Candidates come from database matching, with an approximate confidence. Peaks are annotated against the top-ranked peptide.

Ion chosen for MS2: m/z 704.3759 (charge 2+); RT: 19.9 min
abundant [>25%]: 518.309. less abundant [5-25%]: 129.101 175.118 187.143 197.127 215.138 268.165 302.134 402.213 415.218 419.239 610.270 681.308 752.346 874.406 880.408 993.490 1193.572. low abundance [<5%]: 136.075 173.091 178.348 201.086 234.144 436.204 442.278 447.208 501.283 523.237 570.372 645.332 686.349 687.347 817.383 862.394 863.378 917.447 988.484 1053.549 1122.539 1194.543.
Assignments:
y1 175.118
y10 1053.549
y13-NH3(2+) 645.332
Possible sequences:
#1 TPGVAADVGHINTR [30%]
Observed mass: 1406.737 Da

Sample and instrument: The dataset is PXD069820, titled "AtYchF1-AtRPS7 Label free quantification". The origin of the sample is Arabidopsis thaliana. The sample: material: whole seedlings; time: 11 days old. Digest: trypsin. Fragmentation was carried out by HCD, with Orbitrap Fusion Lumos as the instrument.